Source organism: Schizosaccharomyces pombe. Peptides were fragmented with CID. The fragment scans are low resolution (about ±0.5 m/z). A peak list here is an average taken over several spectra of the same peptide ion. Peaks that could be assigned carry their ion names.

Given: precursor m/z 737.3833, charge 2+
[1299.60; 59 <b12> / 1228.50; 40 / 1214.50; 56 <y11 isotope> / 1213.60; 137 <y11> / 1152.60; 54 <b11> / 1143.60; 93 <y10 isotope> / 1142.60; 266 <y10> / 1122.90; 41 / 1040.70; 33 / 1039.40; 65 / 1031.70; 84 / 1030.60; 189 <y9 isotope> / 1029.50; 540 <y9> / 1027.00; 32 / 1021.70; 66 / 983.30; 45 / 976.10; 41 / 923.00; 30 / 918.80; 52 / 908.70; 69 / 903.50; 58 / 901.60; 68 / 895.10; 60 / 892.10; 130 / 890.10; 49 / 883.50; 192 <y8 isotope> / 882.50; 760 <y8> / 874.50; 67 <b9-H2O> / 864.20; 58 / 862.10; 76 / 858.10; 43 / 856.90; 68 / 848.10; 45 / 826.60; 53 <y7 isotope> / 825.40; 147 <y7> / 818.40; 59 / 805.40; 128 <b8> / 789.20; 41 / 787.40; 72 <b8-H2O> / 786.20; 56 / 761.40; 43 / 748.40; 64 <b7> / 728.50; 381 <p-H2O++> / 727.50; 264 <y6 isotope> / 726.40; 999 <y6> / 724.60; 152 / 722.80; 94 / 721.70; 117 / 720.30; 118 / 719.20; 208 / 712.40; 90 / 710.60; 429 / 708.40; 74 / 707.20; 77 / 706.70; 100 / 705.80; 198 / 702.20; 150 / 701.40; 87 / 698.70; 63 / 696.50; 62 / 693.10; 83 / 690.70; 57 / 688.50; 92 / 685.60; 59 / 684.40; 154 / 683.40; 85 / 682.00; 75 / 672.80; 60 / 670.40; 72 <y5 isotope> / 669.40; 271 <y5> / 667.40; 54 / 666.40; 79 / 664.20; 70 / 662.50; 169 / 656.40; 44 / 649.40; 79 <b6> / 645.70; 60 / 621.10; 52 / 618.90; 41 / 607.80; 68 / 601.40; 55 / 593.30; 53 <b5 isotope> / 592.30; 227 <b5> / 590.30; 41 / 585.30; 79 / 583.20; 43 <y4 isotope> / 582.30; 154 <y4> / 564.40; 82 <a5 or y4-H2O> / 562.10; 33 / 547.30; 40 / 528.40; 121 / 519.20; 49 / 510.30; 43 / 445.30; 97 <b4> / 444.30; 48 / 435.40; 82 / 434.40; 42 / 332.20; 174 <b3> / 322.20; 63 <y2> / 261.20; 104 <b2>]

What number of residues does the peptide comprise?
Its length is 13 residues.

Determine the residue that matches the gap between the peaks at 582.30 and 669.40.
It works out to 87.10, which fits serine (S) (residue mass 87.03).

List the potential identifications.
M[Oxidation]LALFGVGSFLM[Oxidation]R, firm

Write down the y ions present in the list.
y2, y4, y5, y6, y7, y8, y9, y10 and y11.

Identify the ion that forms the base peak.
Peak m/z 726.40 -> y6: the last 6 residues (GSFLMR), charge 1+.